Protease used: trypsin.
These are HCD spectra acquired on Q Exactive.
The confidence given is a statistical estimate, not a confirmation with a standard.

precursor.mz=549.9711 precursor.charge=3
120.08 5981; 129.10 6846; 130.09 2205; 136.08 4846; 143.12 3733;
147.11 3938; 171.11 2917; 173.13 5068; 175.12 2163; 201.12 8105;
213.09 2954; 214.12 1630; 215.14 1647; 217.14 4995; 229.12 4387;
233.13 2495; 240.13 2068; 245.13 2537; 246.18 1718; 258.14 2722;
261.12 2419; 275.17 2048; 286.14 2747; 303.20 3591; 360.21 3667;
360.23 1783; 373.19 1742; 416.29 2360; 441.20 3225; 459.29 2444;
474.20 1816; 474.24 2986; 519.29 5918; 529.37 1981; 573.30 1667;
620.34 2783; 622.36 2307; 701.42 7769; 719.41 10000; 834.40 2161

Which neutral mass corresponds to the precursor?
1646.891 Da, which is the difference m/z − 1.00728 multiplied by 3.

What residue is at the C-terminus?
K, lysine.

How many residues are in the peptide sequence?
15 residues.

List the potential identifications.
EKYQGLDIGDIIGVK
Confidence in the match: confident

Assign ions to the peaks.
y1-H2O at 129.10, y1-NH3 at 130.09, Imm-Y at 136.08, y1 at 147.11, b2-H2O at 240.13, y2 at 246.18, b2 at 258.14, internal GLD at 286.14, y3 at 303.20, y4 at 416.29, y5 at 529.37, y7 at 701.42, b7 at 834.40
Likely also present: TVVEEELMPYVNVK, charge 3, m/z 550.62; its peaks: b2 at 201.12, y3 at 360.23, y4 at 459.29, y5 at 622.36, y6 at 719.41